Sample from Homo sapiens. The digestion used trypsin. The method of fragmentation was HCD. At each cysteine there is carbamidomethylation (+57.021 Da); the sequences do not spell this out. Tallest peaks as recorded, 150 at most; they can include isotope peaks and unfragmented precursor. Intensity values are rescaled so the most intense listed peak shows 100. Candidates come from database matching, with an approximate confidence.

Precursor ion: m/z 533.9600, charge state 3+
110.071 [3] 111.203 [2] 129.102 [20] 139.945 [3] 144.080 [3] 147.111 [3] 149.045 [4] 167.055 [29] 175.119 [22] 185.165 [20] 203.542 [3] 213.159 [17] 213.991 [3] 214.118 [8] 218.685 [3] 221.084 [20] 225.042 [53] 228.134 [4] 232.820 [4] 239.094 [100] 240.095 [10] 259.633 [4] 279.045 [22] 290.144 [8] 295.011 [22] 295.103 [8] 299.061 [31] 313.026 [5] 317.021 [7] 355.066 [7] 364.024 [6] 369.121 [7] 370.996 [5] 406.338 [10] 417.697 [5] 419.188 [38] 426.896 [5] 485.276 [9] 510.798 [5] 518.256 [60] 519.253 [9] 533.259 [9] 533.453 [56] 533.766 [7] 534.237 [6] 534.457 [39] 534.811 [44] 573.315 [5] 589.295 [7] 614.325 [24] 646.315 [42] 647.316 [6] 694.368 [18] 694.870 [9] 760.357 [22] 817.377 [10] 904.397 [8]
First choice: KKLVINSGNGAVEDR, 0.90
PTMs: none | Chemical formula: C67H118N22O23 | Theoretical neutral mass: 1598.8740 Da | Share of listed intensity explained: 27% | Bonds covered: 9 of 14 | From protein: CD44 antigen (CD44, P16070) | Protein's organism: Homo sapiens | Stretches of unproven order: L3-S7
Peak labels: b2 2+ 129.102, y1 175.119, internal GAV 228.134, y4 2+ 259.633, y2 290.144, y3 419.188, y4 518.256, y5 589.295, y6 646.315, y6 13C 647.316, y7 760.357, y8 817.377